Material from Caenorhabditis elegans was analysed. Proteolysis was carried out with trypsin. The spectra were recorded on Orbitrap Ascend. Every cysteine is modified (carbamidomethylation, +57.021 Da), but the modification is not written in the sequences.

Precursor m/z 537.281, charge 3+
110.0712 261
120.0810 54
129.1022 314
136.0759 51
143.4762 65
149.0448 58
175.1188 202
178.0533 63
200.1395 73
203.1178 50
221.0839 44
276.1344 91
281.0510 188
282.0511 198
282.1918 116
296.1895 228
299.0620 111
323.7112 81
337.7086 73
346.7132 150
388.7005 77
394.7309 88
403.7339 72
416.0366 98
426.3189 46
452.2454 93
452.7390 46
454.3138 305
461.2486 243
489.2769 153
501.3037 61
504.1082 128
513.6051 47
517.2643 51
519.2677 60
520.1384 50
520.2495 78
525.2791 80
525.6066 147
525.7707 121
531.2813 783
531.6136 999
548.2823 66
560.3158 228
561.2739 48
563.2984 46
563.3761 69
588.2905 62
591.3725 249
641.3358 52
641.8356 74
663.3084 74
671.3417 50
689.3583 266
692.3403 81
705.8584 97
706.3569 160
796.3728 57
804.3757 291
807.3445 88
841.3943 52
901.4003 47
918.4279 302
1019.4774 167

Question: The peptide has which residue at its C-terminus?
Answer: R, arginine.

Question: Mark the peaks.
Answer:
y1 +R 175.1188
y4 +TNV 489.2769
y5 +A 560.3158
y6 +E 689.3583
y8 +ND 918.4279
y9 +T 1019.4774
b4 454.3138
b5 +H 591.3725
b5^2 296.1895
b6^2 +T 346.7132
b7^2 +N 403.7339
b8^2 +D 461.2486
b9^2 +E 525.7707
y6-H2O 671.3417
y8-NH3 901.4003
b6-H2O^2 337.7086
b7-H2O^2 394.7309
b8-H2O^2 452.2454
b8-NH3^2 452.7390
a4 426.3189
a5 563.3761
p-H2O^3 531.2813
p-NH3^3 531.6136
immonium H 110.0712

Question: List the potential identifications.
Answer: RLLAHTNDEATNVR - probable, 90%

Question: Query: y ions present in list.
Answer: y1, y4, y5, y6, y8 and y9.

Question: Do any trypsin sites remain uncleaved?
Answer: Missed cleavages: 1; C-terminal to R1.

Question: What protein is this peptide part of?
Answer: Condensin complex subunit 1 (dpy-28, Q9U2M1), residues 432 to 445.